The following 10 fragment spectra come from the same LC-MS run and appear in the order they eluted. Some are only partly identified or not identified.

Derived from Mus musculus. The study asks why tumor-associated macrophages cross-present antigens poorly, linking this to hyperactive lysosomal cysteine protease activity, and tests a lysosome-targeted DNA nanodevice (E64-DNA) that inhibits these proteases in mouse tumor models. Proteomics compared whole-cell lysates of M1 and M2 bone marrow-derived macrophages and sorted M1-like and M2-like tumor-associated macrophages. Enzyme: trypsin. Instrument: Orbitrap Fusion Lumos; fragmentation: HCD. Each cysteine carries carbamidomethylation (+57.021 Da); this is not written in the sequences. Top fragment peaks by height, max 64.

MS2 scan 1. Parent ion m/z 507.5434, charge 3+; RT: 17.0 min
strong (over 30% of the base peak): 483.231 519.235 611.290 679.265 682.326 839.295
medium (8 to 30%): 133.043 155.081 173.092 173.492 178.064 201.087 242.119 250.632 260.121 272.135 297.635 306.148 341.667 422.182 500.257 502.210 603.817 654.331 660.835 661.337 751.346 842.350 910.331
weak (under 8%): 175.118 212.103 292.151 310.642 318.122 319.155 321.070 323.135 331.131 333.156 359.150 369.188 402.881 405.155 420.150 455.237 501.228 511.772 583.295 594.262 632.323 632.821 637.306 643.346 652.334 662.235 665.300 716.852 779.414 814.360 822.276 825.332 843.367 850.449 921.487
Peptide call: RDPNQACCPSCR 0.99
Elemental formula: C56H93N23O21S3; Monoisotopic mass: 1519.6079 Da; Share of listed intensity explained: 72%; Species: Mus musculus; Observed mass: 1519.608 Da
Labelled peaks: 133.04 = C(cam) immonium, 175.12 = y1+, 212.10 = int(PN), 242.12 = b4++, 260.12 = y4++, 272.14 = b2+, 297.64 = b5-NH3++, 306.15 = b5++, 318.12 = y2-NH3+, 321.07 = int(CC), 331.13 = y5-H2O++, 333.16 = b6-NH3++, 341.67 = b6++, 369.19 = b3+, 405.16 = y3-NH3+, 420.15 = y6++, 422.18 = y3+, 455.24 = a4+, 483.23 = b4+, 501.23 = y4-H2O+, 502.21 = y4-NH3+, 519.24 = y4+, 583.30 = a5+, 594.26 = b5-NH3+, 611.29 = b5+, 654.33 = a6+, 662.24 = y5-NH3+, 665.30 = b6-NH3+, 679.27 = y5+, 682.33 = b6+, 814.36 = a7+, 822.28 = y6-NH3+, 825.33 = b7-NH3+, 839.30 = y6+, 842.35 = b7+, 910.33 = y7+

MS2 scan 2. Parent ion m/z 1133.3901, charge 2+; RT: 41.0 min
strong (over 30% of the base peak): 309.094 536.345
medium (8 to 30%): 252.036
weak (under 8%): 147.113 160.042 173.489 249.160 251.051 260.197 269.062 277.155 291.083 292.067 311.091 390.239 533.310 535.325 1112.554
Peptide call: unknown
Observed mass: 2264.766 Da

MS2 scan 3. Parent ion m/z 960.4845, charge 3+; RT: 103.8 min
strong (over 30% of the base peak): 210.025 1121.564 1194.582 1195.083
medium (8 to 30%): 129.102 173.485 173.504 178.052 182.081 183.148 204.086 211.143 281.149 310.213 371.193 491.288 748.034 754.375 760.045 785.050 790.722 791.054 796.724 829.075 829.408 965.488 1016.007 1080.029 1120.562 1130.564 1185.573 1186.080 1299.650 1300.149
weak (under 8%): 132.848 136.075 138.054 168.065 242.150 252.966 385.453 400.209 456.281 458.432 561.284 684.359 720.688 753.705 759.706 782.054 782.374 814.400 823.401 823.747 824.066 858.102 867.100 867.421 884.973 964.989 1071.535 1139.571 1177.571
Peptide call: none found
Observed mass: 2878.432 Da

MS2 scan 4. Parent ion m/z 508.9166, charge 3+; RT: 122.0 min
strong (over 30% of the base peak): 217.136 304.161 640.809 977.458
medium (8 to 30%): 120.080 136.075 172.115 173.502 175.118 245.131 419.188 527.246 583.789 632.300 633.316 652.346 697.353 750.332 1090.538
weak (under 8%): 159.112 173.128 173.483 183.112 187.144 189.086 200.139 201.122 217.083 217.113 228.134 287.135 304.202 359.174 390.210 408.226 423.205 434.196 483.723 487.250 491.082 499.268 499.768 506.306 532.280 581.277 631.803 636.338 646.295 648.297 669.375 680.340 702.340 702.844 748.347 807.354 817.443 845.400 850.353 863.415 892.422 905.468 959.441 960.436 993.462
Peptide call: no peptide assigned
Observed mass: 1523.728 Da

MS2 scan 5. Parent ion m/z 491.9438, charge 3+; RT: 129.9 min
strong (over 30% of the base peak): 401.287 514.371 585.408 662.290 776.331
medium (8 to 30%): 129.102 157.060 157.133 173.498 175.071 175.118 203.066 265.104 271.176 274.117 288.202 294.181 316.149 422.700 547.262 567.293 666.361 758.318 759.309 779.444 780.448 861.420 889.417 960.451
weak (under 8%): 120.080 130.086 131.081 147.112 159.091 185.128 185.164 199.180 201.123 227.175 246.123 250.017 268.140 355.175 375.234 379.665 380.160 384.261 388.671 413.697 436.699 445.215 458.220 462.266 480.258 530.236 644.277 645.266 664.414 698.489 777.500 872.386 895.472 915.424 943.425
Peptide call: QRFDDNLAILLR 0.99
Elemental formula: C65H108N20O19; Monoisotopic mass: 1472.8100 Da; Share of listed intensity explained: 67%; Species: Mus musculus; Observed mass: 1472.810 Da
Labelled peaks: 120.08 = F immonium, 157.13 = int(LA-CO), 175.12 = y1+, 185.13 = int(LA), 199.18 = int(IL-CO), 227.18 = int(IL), 268.14 = b2-NH3+, 271.18 = y2-NH3+, 288.20 = y2+, 379.67 = b6-H2O++, 380.16 = b6-NH3++, 384.26 = y3-NH3+, 388.67 = b6++, 401.29 = y3+, 436.70 = b7-NH3++, 445.22 = b7++, 514.37 = y4+, 530.24 = b4-NH3+, 547.26 = b4+, 585.41 = y5+, 644.28 = b5-H2O+, 645.27 = b5-NH3+, 662.29 = b5+, 698.49 = y6+, 758.32 = b6-H2O+, 759.31 = b6-NH3+, 776.33 = b6+, 861.42 = a7+, 872.39 = b7-NH3+, 889.42 = b7+, 943.43 = b8-NH3+, 960.45 = b8+

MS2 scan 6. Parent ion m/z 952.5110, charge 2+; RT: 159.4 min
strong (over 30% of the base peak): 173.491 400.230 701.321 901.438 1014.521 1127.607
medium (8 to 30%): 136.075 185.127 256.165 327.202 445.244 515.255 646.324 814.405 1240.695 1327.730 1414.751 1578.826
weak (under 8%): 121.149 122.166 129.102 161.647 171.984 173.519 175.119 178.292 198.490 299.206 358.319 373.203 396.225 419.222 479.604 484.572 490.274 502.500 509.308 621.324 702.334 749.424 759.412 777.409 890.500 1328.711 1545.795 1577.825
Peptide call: LAAAYSSILLSLGEDPQR 0.99
Elemental formula: C84H138N22O28; Monoisotopic mass: 1903.0051 Da; Share of listed intensity explained: 68%; Species: Mus musculus; Observed mass: 1903.007 Da
Labelled peaks: 136.08 = Y immonium, 175.12 = y1+, 185.13 = b2+, 256.17 = b3+, 299.21 = a4+, 327.20 = b4+, 400.23 = y3+, 515.26 = y4+, 646.32 = b7-H2O+, 701.32 = y6+, 749.42 = a8+, 759.41 = b8-H2O+, 777.41 = b8+, 814.41 = y7+, 890.50 = b9+, 901.44 = y8+, 1014.52 = y9+, 1127.61 = y10+, 1240.70 = y11+, 1327.73 = y12+, 1414.75 = y13+, 1577.83 = y14+, 1578.83 = y14+ isotope

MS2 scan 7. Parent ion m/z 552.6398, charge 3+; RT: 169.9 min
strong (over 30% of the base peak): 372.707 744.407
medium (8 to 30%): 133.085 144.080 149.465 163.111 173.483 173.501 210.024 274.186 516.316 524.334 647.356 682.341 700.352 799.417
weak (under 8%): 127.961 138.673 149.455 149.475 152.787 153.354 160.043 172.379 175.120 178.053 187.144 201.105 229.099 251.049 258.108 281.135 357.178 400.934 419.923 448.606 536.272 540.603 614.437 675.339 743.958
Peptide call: QEVLTEVIPMLEVR 0.99
Elemental formula: C73H126N18O23S; Monoisotopic mass: 1654.8964 Da; Share of listed intensity explained: 54%; Species: Mus musculus; Observed mass: 1654.898 Da
Labelled peaks: 175.12 = y1+, 201.11 = int(PM-CO), 229.10 = int(PM), 258.11 = b2+, 274.19 = y2+, 357.18 = b3+, 372.71 = y6++, 516.32 = y4+, 647.36 = y5+, 682.34 = b6-H2O+, 700.35 = b6+, 744.41 = y6+, 799.42 = b7+

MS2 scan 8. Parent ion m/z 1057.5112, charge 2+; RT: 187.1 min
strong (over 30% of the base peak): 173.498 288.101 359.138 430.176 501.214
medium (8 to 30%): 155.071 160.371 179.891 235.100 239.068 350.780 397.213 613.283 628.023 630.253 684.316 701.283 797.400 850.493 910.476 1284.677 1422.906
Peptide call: [Acetyl]-MNAAAEAEFNILLATDSYK 0.99
Elemental formula: C93H144N22O32S; Monoisotopic mass: 2113.0038 Da; Share of listed intensity explained: 64%; Species: Mus musculus; Observed mass: 2113.008 Da
Labelled peaks: 288.10 = b2+, 359.14 = b3+, 397.21 = y3+, 430.18 = b4+, 501.21 = b5+, 613.28 = y5+, 630.25 = b6+, 684.32 = y6+, 701.28 = b7+, 797.40 = y7+, 910.48 = y8+, 1284.68 = y11+

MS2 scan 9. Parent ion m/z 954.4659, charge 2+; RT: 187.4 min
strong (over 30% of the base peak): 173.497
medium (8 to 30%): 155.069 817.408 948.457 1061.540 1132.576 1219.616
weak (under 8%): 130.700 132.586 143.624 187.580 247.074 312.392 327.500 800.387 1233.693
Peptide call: DMLSELSAIMNEQITGR 0.90
Elemental formula: C78H134N22O29S2; Monoisotopic mass: 1906.9128 Da; Share of listed intensity explained: 30%; Species: Mus musculus; Observed mass: 1906.917 Da
Labelled peaks: 247.07 = b2+, 800.39 = y7-NH3+, 817.41 = y7+, 948.46 = y8+, 1061.54 = y9+, 1132.58 = y10+, 1219.62 = y11+

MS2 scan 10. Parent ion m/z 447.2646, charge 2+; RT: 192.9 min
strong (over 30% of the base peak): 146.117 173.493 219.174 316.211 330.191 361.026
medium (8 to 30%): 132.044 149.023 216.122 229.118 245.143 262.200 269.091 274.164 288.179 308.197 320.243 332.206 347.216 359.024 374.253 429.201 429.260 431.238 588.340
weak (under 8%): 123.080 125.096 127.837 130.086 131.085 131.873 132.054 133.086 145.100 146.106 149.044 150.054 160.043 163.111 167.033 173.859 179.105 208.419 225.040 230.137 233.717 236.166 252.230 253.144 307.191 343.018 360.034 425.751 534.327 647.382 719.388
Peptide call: none found
Observed mass: 892.515 Da